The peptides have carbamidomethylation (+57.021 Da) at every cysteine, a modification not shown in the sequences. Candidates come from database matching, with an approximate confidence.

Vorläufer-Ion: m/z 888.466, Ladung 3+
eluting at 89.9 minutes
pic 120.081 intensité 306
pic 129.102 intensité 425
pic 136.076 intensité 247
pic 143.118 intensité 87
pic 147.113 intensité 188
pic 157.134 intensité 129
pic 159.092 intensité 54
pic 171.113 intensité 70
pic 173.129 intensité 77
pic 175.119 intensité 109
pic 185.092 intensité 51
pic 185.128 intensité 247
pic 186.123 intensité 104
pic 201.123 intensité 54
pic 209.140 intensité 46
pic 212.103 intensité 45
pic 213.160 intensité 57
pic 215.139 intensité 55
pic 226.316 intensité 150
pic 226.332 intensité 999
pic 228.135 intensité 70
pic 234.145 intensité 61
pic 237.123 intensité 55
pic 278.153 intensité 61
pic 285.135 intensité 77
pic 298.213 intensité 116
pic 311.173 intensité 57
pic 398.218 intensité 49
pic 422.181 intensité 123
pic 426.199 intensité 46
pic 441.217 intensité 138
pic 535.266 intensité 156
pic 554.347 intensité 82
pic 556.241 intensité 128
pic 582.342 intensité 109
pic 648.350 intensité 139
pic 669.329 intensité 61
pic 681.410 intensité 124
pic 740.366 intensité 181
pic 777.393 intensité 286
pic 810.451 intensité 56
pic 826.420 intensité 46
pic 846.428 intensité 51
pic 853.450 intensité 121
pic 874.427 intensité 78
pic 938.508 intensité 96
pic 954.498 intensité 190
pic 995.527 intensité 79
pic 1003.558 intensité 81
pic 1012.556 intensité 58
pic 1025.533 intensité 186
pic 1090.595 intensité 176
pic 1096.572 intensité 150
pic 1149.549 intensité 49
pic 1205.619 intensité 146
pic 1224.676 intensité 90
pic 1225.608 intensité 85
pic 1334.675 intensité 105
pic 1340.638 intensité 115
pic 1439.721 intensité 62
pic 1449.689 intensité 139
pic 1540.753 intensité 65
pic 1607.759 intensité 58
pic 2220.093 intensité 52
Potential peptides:
1. LALFHVEQGKTVDEAATLALDYMK	confident
PTMs: none | Molecular formula: C120H191N29O37S | Theoretical neutral mass: 2662.3676 Da | Backbone bonds with an ion: 21 of 23 | Source protein: Isoaspartyl peptidase/L-asparaginase (Asrgl1, Q8VI04) | Position in protein: 256-279
Annotated peaks:
pic 120.081 intensité 306 (immonium F)
pic 129.102 intensité 425 (y1-H2O)
pic 136.076 intensité 247 (immonium Y)
pic 143.118 intensité 87 (unassigned)
pic 147.113 intensité 188 (y1)
pic 157.134 intensité 129 (a2)
pic 159.092 intensité 54 (unassigned)
pic 171.113 intensité 70 (unassigned)
pic 173.129 intensité 77 (int. TV-CO)
pic 175.119 intensité 109 (unassigned)
pic 185.092 intensité 51 (unassigned)
pic 185.128 intensité 247 (b2)
pic 186.123 intensité 104 (int. GK)
pic 201.123 intensité 54 (int. TV)
pic 209.140 intensité 46 (unassigned)
pic 212.103 intensité 45 (unassigned)
pic 213.160 intensité 57 (unassigned)
pic 215.139 intensité 55 (int. TL)
pic 226.316 intensité 150 (unassigned)
pic 226.332 intensité 999 (unassigned)
pic 228.135 intensité 70 (unassigned)
pic 234.145 intensité 61 (unassigned)
pic 237.123 intensité 55 (unassigned)
pic 278.153 intensité 61 (y2)
pic 285.135 intensité 77 (int. FH)
pic 298.213 intensité 116 (b3)
pic 311.173 intensité 57 (unassigned)
pic 398.218 intensité 49 (int. LFH)
pic 422.181 intensité 123 (unassigned)
pic 426.199 intensité 46 (unassigned)
pic 441.217 intensité 138 (y3)
pic 535.266 intensité 156 (unassigned)
pic 554.347 intensité 82 (a5)
pic 556.241 intensité 128 (y4)
pic 582.342 intensité 109 (b5)
pic 648.350 intensité 139 (unassigned)
pic 669.329 intensité 61 (y5)
pic 681.410 intensité 124 (b6)
pic 740.366 intensité 181 (y6)
pic 777.393 intensité 286 (unassigned)
pic 810.451 intensité 56 (b7)
pic 826.420 intensité 46 (y15-NH3^2)
pic 846.428 intensité 51 (unassigned)
pic 853.450 intensité 121 (y7)
pic 874.427 intensité 78 (unassigned)
pic 938.508 intensité 96 (b8)
pic 954.498 intensité 190 (y8)
pic 995.527 intensité 79 (b9)
pic 1003.558 intensité 81 (unassigned)
pic 1012.556 intensité 58 (unassigned)
pic 1025.533 intensité 186 (y9)
pic 1090.595 intensité 176 (unassigned)
pic 1096.572 intensité 150 (y10)
pic 1149.549 intensité 49 (unassigned)
pic 1205.619 intensité 146 (unassigned)
pic 1224.676 intensité 90 (b11)
pic 1225.608 intensité 85 (y11)
pic 1334.675 intensité 105 (unassigned)
pic 1340.638 intensité 115 (y12)
pic 1439.721 intensité 62 (y13)
pic 1449.689 intensité 139 (unassigned)
pic 1540.753 intensité 65 (y14)
pic 1607.759 intensité 58 (unassigned)
pic 2220.093 intensité 52 (unassigned)

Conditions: Biological source: Rattus norvegicus. Sample conditions: strain: Brown Norway; material: visual cortex; treatment: orchiectomy. The digestion used trypsin. The instrument in this experiment was Orbitrap Exploris 480.